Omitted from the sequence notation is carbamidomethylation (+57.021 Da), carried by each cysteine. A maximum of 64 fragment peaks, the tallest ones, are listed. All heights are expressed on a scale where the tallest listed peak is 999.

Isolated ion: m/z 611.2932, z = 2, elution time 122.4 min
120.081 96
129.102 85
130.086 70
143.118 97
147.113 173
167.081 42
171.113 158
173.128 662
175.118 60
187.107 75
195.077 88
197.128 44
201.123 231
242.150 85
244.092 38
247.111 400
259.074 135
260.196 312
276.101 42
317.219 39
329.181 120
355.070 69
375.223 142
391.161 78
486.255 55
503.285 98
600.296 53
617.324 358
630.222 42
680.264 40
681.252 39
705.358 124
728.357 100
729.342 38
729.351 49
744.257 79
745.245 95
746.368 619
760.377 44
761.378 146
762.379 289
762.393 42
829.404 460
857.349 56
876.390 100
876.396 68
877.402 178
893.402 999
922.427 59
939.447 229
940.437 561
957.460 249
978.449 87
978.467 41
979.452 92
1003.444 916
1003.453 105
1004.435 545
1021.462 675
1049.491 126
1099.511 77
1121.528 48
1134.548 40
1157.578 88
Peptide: SLQM(+15.99)ENQDLK (almost certain)
Formula: C49H84N14O20S; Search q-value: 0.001; Precursor neutral mass: 1220.572 Da; Termini: one end was not made by the enzyme; Order taken from the database: none
Peaks accounted for: {"y7": 893.40, "y8": 1021.46, "a2": 173.13, "y6": 746.37, "y8-NH3": 1004.44, "y7-CH4SO": 829.40, "y5": 617.32, "y2": 260.20, "y8-CH4SO": 957.46, "b2": 201.12, "y1": 147.11, "y3": 375.22, "b3": 329.18, "y8-H2O": 1003.45, "y6-H2O": 728.36, "y4": 503.29, "int(LQ)": 242.15, "y1-H2O": 129.10, "y1-NH3": 130.09, "y4-NH3": 486.26, "y5-NH3": 600.30, "int(QM(+15.99))": 276.10, "y9": 1134.55, "y6-NH3": 729.34, "int(EN)": 244.09}

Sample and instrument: organism=Schaalia odontolytica. Digestion enzyme: trypsin. Acquisition instrument: Orbitrap Fusion.